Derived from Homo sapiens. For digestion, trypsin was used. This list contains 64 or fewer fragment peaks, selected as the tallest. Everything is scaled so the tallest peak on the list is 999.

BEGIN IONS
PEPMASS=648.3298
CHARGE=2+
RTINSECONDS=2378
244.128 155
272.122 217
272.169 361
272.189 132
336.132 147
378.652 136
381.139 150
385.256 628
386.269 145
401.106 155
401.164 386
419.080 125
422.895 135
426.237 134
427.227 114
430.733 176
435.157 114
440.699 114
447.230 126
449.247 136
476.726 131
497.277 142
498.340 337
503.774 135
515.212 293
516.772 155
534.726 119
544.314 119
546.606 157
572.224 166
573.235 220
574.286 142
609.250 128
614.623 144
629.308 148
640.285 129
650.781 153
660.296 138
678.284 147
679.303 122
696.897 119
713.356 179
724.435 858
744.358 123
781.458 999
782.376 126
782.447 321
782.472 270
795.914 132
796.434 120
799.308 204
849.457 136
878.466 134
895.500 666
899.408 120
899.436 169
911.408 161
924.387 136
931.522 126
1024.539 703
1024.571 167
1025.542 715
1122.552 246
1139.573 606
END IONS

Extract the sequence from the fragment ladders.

The precursor m/z of 648.3298 at charge 2+ translates to a neutral mass of 1294.645 Da.

The y-ion series, read from the C-terminus, with a start of 19.018 (water plus a proton):
y2 272.169: +253.151 = maybe P + R; order not shown
y3 385.256: +113.087 = L/I
y4 498.340: +113.084 = L/I
y6 724.435: +226.095 = maybe E + P; order not shown
y7 781.458: +57.023 = G
y8 895.500: +114.042 = N
y9 1024.539: +129.039 = E
y10 1139.573: +115.034 = D
Subtracting the last y ion from MH+: 156.08 = V with the terminal +57.02

b ions read from the N-terminal end; the starting point is a proton (1.007):
b2 272.122: +271.115 = maybe D + R; order not shown
b3 401.164: +129.042 = E
b4 515.212: +114.048 = N
b5 572.224: +57.012 = G
b? 911.408: +339.184 = a stretch of undetermined residues
From: last b ion; to: whole peptide (MH+ - H2O); difference: 366.23 = a stretch of undetermined residues

The steps fix (cam)-VDENG<226.095>LL<253.151>, where a mass stands for residues that they leave open. L is written for L/I.

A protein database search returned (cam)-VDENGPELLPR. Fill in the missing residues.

226.095 = PE (calculated 226.095)
253.151 = PR (calculated 253.154)
Calculated mass 1294.652 Da; observed 1294.645 Da.

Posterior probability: 90%
Annotated peaks: 272.169 (y2) | 385.256 (y3) | 498.340 (y4) | 724.435 (y6) | 781.458 (y7) | 895.500 (y8) | 1024.539 (y9) | 1139.573 (y10) | 272.122 (b2) | 401.164 (b3) | 515.212 (b4) | 572.224 (b5) | 911.408 (b8) | 878.466 (y8-NH3) | 503.774 (y9-H2O(2+)) | 1122.552 (y10-NH3) | 244.128 (a2) | 1025.542 (y9 isotope)